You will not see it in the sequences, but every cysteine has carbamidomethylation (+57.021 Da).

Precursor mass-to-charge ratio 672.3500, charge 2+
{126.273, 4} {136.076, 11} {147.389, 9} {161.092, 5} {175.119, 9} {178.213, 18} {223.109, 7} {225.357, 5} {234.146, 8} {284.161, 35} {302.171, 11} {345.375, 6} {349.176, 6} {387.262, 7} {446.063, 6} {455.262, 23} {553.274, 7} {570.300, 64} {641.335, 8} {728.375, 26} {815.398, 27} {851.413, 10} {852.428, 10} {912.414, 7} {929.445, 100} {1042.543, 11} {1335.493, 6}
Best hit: TSLINSSAPPSNR
How sure: 0.99
PTMs: none
Chemical formula: C55H94N18O21
Explained intensity: 70%
Backbone bonds with an ion: 7 of 12
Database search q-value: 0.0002
Protein match: Dedicator of cytokinesis protein 1 isoform X1 (LOC113495489, A0A7E5VP45)
Position in protein: 1874-1886
Species: Trichoplusia ni
Observed mass: 1342.685 Da
Annotated peaks: a2+ (161.09), y1+ (175.12), b3-H2O+ (284.16), b3+ (302.17), y5-NH3+ (553.27), y5+ (570.30), y6+ (641.34), y7+ (728.38), y8+ (815.40), y9-NH3+ (912.41), y9+ (929.45), y10+ (1042.54)

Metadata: The study covers Spodoptera frugiperda and Trichoplusia ni. Digestion of the proteins employed trypsin. These are deconvoluted peaks, so an ion of higher charge, the precursor included, can appear at its 1+ m/z.